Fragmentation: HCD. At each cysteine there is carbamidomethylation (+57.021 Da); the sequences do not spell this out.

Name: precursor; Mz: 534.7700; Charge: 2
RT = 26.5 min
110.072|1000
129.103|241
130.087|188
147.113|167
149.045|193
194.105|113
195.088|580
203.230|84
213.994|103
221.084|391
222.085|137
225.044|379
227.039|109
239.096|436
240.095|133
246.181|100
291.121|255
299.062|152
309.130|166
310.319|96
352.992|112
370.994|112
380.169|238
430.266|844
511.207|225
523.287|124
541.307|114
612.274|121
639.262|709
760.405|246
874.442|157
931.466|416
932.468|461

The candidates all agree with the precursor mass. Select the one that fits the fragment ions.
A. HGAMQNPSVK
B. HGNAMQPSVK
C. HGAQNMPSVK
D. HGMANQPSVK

The answer is B, HGNAMQPSVK.

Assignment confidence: very likely
Fragment matches:
110.072 → imm(H)
129.103 → y1-H2O
130.087 → y1-NH3
147.113 → y1
195.088 → b2
246.181 → y2
291.121 → b3-H2O
309.130 → b3
380.169 → b4
430.266 → y4
511.207 → b5
541.307 → y5-NH3
639.262 → b6
760.405 → y7
874.442 → y8
931.466 → y9
932.468 → y9 isotope